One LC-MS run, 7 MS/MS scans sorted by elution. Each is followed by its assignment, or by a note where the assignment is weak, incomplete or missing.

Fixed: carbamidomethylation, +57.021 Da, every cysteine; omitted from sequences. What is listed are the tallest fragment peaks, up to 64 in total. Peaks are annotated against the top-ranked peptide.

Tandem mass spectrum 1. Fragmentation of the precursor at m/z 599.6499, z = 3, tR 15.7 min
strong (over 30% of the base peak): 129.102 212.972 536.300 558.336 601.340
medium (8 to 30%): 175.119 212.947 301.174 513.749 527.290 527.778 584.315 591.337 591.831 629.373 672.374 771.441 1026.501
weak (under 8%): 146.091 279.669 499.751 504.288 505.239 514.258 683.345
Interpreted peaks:
175.119 y1
504.288 y4
601.340 y5
301.174 y5++
672.374 y6
771.441 y7
683.345 b6
1026.501 b10
513.749 b10++
584.315 y5-NH3
505.239 b10-NH3++
Possible peptides: {"KRPADDQGSAVAPSAK[Carbamyl]R": "40%"}

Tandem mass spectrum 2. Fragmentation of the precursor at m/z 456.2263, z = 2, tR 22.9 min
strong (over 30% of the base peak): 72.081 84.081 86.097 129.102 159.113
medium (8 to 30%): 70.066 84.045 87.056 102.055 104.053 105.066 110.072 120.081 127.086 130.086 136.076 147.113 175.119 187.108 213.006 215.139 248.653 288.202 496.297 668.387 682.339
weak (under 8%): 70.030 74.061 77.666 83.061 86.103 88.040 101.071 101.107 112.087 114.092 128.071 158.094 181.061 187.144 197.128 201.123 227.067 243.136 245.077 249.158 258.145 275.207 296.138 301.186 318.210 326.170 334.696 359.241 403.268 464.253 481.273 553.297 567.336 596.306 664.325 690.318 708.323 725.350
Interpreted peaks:
147.113 y1
318.210 y2
481.273 y3
596.306 y4
725.350 y5
187.108 b2
129.102 y1-H2O
130.086 y1-NH3
301.186 y2-NH3
464.253 y3-NH3
708.323 y5-NH3
159.113 a2
72.081 immonium V
84.045 immonium E-H2O
84.081 immonium K-NH3
88.040 immonium D
101.107 immonium K
102.055 immonium E
136.076 immonium Y
Possible peptides: {"SVEDYK[Carbamyl]K": "75%"}

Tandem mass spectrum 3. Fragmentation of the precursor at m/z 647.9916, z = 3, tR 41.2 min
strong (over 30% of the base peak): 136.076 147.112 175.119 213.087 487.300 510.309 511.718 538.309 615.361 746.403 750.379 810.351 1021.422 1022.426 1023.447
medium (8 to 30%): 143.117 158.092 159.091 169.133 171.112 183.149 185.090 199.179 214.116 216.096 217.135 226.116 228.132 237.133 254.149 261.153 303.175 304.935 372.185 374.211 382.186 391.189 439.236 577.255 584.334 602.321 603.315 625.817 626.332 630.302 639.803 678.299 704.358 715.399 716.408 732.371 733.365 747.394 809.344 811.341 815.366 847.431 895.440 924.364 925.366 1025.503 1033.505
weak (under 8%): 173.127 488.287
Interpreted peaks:
175.119 y1
303.175 y2
374.211 y3
487.300 y4
615.361 y5
746.403 y6
847.431 y7
1033.505 y9
439.236 b4
538.309 b5
750.379 b7
158.092 y1-NH3
237.133 b2-NH3
732.371 b7-H2O
733.365 b7-NH3
510.309 a5
Possible peptides: {"RPANVPDTGDATMQLAQR selected as M+1": "99%"}

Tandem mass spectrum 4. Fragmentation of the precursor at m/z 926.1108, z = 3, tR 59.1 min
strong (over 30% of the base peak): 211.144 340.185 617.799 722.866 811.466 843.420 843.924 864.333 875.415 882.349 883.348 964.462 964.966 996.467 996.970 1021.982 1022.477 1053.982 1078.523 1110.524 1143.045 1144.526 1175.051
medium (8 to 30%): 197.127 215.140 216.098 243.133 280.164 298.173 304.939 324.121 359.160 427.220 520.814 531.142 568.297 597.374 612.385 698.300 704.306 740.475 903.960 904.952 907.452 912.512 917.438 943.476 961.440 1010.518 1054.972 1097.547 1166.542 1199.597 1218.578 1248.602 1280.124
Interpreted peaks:
617.799 y10++
722.866 y12++
875.415 y15++
996.467 y17++
1053.982 y18++
1110.524 y19++
1175.051 y20++
1280.124 y22++
216.098 b3
917.438 y8-NH3
843.420 y15-CH4SO++
1021.982 y18-CH4SO++
1078.523 y19-CH4SO++
1143.045 y20-CH4SO++
1166.542 y20-NH3++
340.185 internal PLE
427.220 internal SPLE
568.297 internal PLELD
843.924 y15-CH4SO++ iso1
996.970 y17++ iso1
1022.477 y18-CH4SO++ iso1
Possible peptides: {"GASPLELDNQGM[Oxidation]TPLHYACFAGRPR selected as M+2": "90%"}

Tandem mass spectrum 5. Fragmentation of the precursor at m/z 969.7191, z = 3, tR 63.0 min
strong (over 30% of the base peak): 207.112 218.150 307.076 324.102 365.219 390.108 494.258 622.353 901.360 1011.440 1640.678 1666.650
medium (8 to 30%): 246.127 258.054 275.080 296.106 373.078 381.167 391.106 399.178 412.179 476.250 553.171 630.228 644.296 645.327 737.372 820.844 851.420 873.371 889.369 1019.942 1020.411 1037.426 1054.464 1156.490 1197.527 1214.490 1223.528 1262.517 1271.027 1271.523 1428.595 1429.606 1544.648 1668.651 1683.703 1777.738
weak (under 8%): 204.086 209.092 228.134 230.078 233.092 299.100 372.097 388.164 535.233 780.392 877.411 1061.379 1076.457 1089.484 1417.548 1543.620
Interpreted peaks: none made
Possible peptides: no reliable match

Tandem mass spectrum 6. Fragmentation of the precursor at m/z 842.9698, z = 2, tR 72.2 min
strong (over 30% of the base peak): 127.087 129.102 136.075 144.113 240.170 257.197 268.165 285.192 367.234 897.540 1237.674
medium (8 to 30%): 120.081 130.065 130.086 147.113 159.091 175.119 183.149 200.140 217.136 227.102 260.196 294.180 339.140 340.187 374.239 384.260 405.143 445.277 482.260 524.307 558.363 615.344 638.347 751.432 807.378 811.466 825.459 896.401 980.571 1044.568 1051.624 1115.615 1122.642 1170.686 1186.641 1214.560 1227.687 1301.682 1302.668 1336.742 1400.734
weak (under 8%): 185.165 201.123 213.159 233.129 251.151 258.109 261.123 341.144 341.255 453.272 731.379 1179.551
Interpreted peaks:
147.113 y1
260.196 y2
374.239 y3
445.277 y4
558.363 y5
897.540 y8
1044.568 y9
1115.615 y10
1186.641 y11
1301.682 y12
1400.734 y13
285.192 b2
384.260 b3
129.102 y1-H2O
130.086 y1-NH3
980.571 y9-CH4SO
1237.674 y12-CH4SO
1336.742 y13-CH4SO
268.165 b2-NH3
367.234 b3-NH3
482.260 b4-NH3
144.113 a1
257.197 a2
185.165 internal LV-CO
213.159 internal LV
227.102 internal PE
258.109 internal DAA
340.187 internal PEL
405.143 internal DAAM[Oxidation]
453.272 internal PELL
524.307 internal PELLA
638.347 internal PELLAN
Possible peptides: {"K[Carbamyl]LVDAAM[Oxidation]PELLANIK": "90%"}

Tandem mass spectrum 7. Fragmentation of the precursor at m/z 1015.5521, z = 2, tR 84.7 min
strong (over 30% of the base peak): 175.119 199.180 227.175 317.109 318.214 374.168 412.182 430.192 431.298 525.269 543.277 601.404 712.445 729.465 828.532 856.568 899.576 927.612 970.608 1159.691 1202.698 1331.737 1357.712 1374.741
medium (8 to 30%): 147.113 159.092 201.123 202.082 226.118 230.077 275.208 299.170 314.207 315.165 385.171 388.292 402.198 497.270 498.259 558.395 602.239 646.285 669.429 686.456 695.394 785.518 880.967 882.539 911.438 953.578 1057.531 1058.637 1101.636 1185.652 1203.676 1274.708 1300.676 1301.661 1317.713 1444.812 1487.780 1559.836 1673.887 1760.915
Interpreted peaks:
147.113 y1
318.214 y2
431.298 y3
601.404 y5
729.465 y6
828.532 y7
899.576 y8
970.608 y9
1101.636 y10
1202.698 y11
1317.713 y12
1374.741 y13
227.175 b2
314.207 b3
543.277 b6
1301.661 b14
712.445 y6-NH3
882.539 y8-NH3
953.578 y9-NH3
1185.652 y11-NH3
1300.676 y12-NH3
1357.712 y13-NH3
525.269 b6-H2O
911.438 b10-H2O
199.180 a2
201.123 internal LS
202.082 internal SGG
230.077 internal GGD
299.170 internal AVQ
315.165 internal LSGG
317.109 internal SGGD
Possible peptides: {"LLSGGDLGDTMAAVQGLLK[Carbamyl]K": "90%"}

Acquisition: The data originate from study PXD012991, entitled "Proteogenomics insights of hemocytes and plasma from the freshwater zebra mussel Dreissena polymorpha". Origin (species): Dreissena polymorpha. The proteins had been digested by trypsin. These spectra were measured on Q Exactive.